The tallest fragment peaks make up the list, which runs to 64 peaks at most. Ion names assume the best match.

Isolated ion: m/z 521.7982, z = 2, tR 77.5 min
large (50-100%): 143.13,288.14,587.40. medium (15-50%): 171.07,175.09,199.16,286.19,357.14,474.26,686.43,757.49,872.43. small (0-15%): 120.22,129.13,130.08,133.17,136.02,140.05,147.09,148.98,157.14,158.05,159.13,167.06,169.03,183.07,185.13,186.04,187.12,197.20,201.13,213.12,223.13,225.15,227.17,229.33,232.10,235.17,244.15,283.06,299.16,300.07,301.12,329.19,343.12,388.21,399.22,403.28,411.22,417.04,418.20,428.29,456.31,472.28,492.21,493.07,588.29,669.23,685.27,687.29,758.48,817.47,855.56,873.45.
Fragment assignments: 175.09 [y1], 232.10 [y2], 474.26 [y4], 587.40 [y5], 686.43 [y6], 129.13 [b2], 244.15 [b3], 357.14 [b4], 157.14 [y1-H2O], 329.19 [a4], 428.29 [a5], 588.29 [y5+i], 687.29 [y6+i]
Proposed sequence: AGDLVILEGR
Estimated probability: 99%
Mods: none
Precursor neutral mass: 1041.582 Da
Order taken from the database: A1-G2, L7-E8

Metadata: Sample species: Mycolicibacterium smegmatis. Protein digestion was performed with trypsin. Acquisition instrument: Orbitrap Fusion. MS2 resolution: low (0.5 m/z tolerance).